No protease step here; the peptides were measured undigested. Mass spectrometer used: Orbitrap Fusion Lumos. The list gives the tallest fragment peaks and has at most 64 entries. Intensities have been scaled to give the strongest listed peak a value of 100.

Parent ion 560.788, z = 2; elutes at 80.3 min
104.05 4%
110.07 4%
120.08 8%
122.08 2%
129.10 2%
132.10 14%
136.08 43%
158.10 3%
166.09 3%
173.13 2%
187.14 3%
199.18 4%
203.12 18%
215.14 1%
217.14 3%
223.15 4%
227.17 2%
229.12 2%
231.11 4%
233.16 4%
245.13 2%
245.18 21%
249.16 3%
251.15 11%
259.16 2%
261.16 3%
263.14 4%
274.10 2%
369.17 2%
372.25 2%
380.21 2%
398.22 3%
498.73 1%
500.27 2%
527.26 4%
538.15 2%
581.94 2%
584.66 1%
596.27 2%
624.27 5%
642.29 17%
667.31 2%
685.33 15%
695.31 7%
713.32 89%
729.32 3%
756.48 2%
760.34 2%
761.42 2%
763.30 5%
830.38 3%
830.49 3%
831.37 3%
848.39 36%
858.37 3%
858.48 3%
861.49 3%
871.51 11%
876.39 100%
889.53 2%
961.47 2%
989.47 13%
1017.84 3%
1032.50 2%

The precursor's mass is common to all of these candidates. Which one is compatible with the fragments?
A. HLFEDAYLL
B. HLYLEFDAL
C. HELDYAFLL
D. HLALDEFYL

Final answer: A, HLFEDAYLL.

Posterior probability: 99%
Ions assigned:
mz,ion
110.07,imm H
120.08,imm F
132.10,y1
136.08,imm Y
223.15,a2
227.17,y2-H2O
233.16,internal LF-CO
245.18,y2
251.15,b2
261.16,internal LF
380.21,b3-H2O
398.22,b3
527.26,b4
624.27,b5-H2O
642.29,b5
685.33,a6
695.31,b6-H2O
713.32,b6
848.39,a7
858.37,b7-H2O
876.39,b7
961.47,a8
989.47,b8